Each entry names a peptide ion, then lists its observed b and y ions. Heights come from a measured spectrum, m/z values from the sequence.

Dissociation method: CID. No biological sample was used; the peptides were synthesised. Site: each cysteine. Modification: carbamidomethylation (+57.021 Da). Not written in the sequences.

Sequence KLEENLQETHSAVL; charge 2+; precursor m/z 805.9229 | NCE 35
1) (371.2289 1) <b3>
2) (500.2715 1) <b4>
3) (526.2984 3) <y5>
4) (611.8068 7) <b10^2>
5) (620.8120 1) <y11^2>
6) (627.3461 4) <y6>
7) (655.3228 12) <b11^2>
8) (690.8413 42) <b12^2>
9) (727.3985 4) <b6>
10) (740.3755 100) <b13^2>
11) (756.3887 3) <y7>
12) (855.4570 4) <b7>
13) (884.4472 2) <y8>
14) (984.4996 9) <b8>
15) (997.5313 2) <y9>
16) (1085.5474 7) <b9>
17) (1111.5742 3) <y10>
18) (1222.6062 5) <b10>
19) (1240.6168 2) <y11>
20) (1369.6594 2) <y12>
21) (1482.7434 1) <y13>

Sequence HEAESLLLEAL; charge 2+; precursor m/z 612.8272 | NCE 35
1) (203.1390 4) <y2>
2) (332.1816 5) <y3>
3) (338.1459 1) <b3>
4) (445.2657 6) <y4>
5) (447.2400 6) <b8^2>
6) (467.1885 2) <b4>
7) (511.7613 41) <b9^2>
8) (547.2798 100) <b10^2>
9) (554.2205 3) <b5>
10) (558.3497 7) <y5>
11) (667.3046 5) <b6>
12) (671.4338 3) <y6>
13) (758.4658 1) <y7>
14) (780.3887 12) <b7>
15) (893.4727 12) <b8>
16) (1022.5153 14) <b9>
17) (1093.5524 4) <b10>

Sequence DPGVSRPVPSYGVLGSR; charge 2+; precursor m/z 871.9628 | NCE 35
1) (765.9230 4) <y15^2>
2) (814.4493 100) <y16^2>
3) (935.4945 2) <y9>
4) (1131.6157 6) <y11>

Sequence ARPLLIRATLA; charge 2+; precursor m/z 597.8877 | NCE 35
1) (203.1390 2) <y2>
2) (228.1455 15) <b2>
3) (410.7794 12) <b7^2>
4) (438.2823 4) <b4>
5) (446.2980 2) <b8^2>
6) (484.3186 14) <y9^2>
7) (496.8218 8) <b9^2>
8) (531.3250 9) <y5>
9) (551.3664 6) <b5>
10) (553.3638 28) <b10^2>
11) (562.3691 32) <y10^2>
12) (644.4090 6) <y6>
13) (664.4504 7) <b6>
14) (757.4930 10) <y7>
15) (820.5516 2) <b7>
16) (870.5771 2) <y8>
17) (967.6299 100) <y9>

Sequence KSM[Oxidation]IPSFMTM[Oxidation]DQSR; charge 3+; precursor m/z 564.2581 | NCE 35
1) (175.1190 11) <y1>
2) (262.1510 26) <y2>
3) (287.1569 2) <b5^2>
4) (326.6396 15) <y5^2>
5) (330.6729 6) <b6^2>
6) (363.1697 9) <b3>
7) (377.1634 77) <y6^2>
8) (390.2096 23) <y3>
9) (404.2071 9) <b7^2>
10) (442.6837 60) <y7^2>
11) (469.7274 49) <b8^2>
12) (476.2537 77) <b4>
13) (505.2365 72) <y4>
14) (516.2179 23) <y8^2>
15) (520.2512 96) <b9^2>
16) (559.7339 4) <y9^2>
17) (573.3065 6) <b5>
18) (593.7689 32) <b10^2>
19) (608.2603 98) <y10^2>
20) (651.2823 17) <b11^2>
21) (652.2719 74) <y5>
22) (660.3385 36) <b6>
23) (664.8023 13) <y11^2>
24) (715.3116 72) <b12^2>
25) (738.3200 11) <y12^2>
26) (753.3196 100) <y6>
27) (758.8276 26) <b13^2>
28) (781.8360 64) <y13^2>
29) (807.4069 79) <b7>
30) (884.3600 19) <y7>
31) (938.4474 34) <b8>
32) (1039.4951 6) <b9>

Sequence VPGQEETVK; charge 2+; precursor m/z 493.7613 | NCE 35
1) (197.1284 1) <b2>
2) (347.2289 1) <y3>
3) (444.2271 100) <y8^2>
4) (476.2715 2) <y4>
5) (605.3141 2) <y5>
6) (733.3727 1) <y6>
7) (790.3941 12) <y7>
8) (840.4098 1) <b8>
9) (887.4469 5) <y8>

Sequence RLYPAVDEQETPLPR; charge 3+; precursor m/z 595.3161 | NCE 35
1) (175.1190 1) <y1>
2) (217.1315 1) <b3^2>
3) (241.6579 9) <y4^2>
4) (272.1717 26) <y2>
5) (292.1818 3) <y5^2>
6) (350.7107 9) <b6^2>
7) (385.2558 3) <y3>
8) (420.7323 8) <y7^2>
9) (433.2558 19) <b3>
10) (472.7455 18) <b8^2>
11) (482.3085 72) <y4>
12) (485.2536 7) <y8^2>
13) (530.3085 3) <b4>
14) (536.7747 26) <b9^2>
15) (542.7671 14) <y9^2>
16) (583.3562 76) <y5>
17) (601.3456 15) <b5>
18) (651.8199 100) <b11^2>
19) (676.3463 5) <y12^2>
20) (700.4141 31) <b6>
21) (712.3988 24) <y6>
22) (756.8883 62) <b13^2>
23) (757.8779 18) <y13^2>
24) (805.4147 5) <b14^2>
25) (815.4410 11) <b7>
26) (840.4574 20) <y7>
27) (944.4836 8) <b8>
28) (1084.5270 1) <y9>
29) (1201.5848 3) <b10>
30) (1302.6324 3) <b11>

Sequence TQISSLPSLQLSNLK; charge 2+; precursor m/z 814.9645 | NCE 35
1) (343.1976 3) <b3>
2) (374.2398 1) <y3>
3) (430.2296 2) <b4>
4) (461.2718 3) <y4>
5) (500.2953 1) <y9^2>
6) (517.2617 2) <b5>
7) (574.3559 4) <y5>
8) (630.3457 19) <b6>
9) (700.4114 8) <y13^2>
10) (702.4145 5) <y6>
11) (902.5306 2) <y8>
12) (927.5146 2) <b9>
13) (999.5833 100) <y9>
14) (1055.5731 2) <b10>
15) (1112.6674 9) <y10>
16) (1168.6572 2) <b11>
17) (1199.6995 8) <y11>
18) (1255.6892 1) <b12>
19) (1286.7314 13) <y12>
20) (1399.8156 8) <y13>
21) (1482.8163 1) <b14>

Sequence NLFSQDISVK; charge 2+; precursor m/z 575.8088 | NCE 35
1) (228.1343 21) <b2>
2) (246.1812 2) <y2>
3) (333.2133 14) <y3>
4) (375.2027 27) <b3>
5) (446.2973 4) <y4>
6) (462.2347 10) <b4>
7) (518.7873 5) <y9^2>
8) (561.3243 5) <y5>
9) (689.3828 8) <y6>
10) (705.3203 2) <b6>
11) (776.4149 52) <y7>
12) (818.4043 6) <b7>
13) (905.4363 2) <b8>
14) (923.4833 100) <y8>
15) (1004.5048 2) <b9>

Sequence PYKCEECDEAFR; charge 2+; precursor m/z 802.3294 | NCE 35
1) (261.1234 6) <b2>
2) (322.1874 5) <y2>
3) (389.2183 11) <b3>
4) (393.2245 14) <y3>
5) (522.2671 42) <y4>
6) (541.6995 1) <b8^2>
7) (549.2490 10) <b4>
8) (608.2239 3) <y9^2>
9) (637.2940 10) <y5>
10) (672.2714 100) <y10^2>
11) (678.2916 10) <b5>
12) (715.2736 2) <b11^2>
13) (753.8030 33) <y11^2>
14) (797.3246 7) <y6>
15) (926.3672 30) <y7>
16) (967.3648 4) <b7>
17) (1055.4098 36) <y8>
18) (1082.3917 28) <b8>
19) (1211.4343 7) <b9>
20) (1215.4406 82) <y9>
21) (1282.4714 4) <b10>
22) (1343.5355 11) <y10>
23) (1429.5399 7) <b11>

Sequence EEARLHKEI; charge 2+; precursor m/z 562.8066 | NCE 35
1) (259.0925 2) <b2>
2) (261.1445 2) <y2>
3) (368.6905 30) <b6^2>
4) (389.2395 26) <y3>
5) (432.7379 89) <b7^2>
6) (433.7640 60) <y7^2>
7) (486.2307 9) <b4>
8) (497.2592 100) <b8^2>
9) (498.2853 60) <y8^2>
10) (526.2984 13) <y4>
11) (599.3148 13) <b5>
12) (736.3737 45) <b6>
13) (795.4835 2) <y6>
14) (864.4686 36) <b7>
15) (866.5207 4) <y7>